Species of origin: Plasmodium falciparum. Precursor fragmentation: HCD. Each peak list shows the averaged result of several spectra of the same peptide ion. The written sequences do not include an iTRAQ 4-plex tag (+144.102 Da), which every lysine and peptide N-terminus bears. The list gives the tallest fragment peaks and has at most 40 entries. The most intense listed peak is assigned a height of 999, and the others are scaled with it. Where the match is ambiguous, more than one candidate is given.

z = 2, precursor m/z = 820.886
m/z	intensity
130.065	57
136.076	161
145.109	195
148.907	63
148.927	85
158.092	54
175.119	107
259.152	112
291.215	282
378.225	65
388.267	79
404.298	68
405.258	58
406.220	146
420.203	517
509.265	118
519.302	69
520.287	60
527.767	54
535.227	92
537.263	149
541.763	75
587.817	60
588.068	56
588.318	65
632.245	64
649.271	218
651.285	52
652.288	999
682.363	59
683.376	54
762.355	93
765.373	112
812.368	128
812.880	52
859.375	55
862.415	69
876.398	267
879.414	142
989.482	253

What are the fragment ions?
652.288 is b4 | 420.203 is y3 | 876.398 is y7 | 989.482 is y8 | 649.271 is y5 | 145.109 is intact tag | 537.263 is b3 | 406.220 is b2 | 879.414 is b6 | 812.368 is parent-NH3^2+ | 509.265 is a3 | 259.152 is b1 | 765.373 is b5 | 175.119 is y1 | 762.355 is y6 | 535.227 is y4 | 378.225 is a2 | 632.245 is y5-NH3 | 859.375 is y7-NH3 | 158.092 is y1-NH3 | 812.880 is parent-NH3^2+ iso1

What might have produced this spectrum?
NFMDININDMNR - 99%

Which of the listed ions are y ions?
y1, y3, y4, y5, y6, y7 and y8.

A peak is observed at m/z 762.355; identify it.
m/z 762.355 is identified as y6, representing the last 6 residues (INDMNR), charge 1+.

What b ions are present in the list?
b1, b2, b3, b4, b5 and b6.